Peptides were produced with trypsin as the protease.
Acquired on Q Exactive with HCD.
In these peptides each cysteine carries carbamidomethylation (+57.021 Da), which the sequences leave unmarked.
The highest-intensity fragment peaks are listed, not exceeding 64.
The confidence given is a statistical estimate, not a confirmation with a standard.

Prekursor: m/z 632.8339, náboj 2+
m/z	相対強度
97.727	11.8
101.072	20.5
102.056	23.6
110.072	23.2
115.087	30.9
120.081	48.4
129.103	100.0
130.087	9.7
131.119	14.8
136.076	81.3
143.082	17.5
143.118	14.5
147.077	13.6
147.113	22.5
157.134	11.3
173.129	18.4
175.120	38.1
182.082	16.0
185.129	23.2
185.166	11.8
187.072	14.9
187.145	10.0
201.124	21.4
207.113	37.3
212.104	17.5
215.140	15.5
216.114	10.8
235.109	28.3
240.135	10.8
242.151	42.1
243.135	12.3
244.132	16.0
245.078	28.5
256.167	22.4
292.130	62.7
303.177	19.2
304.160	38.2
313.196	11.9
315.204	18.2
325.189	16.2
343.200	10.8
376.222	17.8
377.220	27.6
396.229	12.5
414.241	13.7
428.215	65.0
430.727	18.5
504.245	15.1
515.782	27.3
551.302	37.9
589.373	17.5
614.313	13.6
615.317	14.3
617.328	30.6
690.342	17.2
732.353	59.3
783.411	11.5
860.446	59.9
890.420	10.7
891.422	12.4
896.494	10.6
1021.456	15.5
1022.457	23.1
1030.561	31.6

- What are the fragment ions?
  175.120 y_1 +R
304.160 y_2 +E
504.245 y_4 +AE
617.328 y_5 +L
732.353 y_6 +D
860.446 y_7 +K
430.727 y_7^2
1030.561 y_9 +GL
515.782 y_9^2
551.302 y_10^2 +A
235.109 b_2 +YA
292.130 b_3 +G
207.113 a_2
242.151 internal-AGL
102.056 immonium E
136.076 immonium Y

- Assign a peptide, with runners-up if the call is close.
  1. YAGLKDLAEER (very high)

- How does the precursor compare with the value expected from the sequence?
  Taking 632.8302 as the calculated m/z, the error equals +5.8 ppm.

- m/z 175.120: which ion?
  What appears at m/z 175.120 is y_1, namely the last residue (R), charge 1+.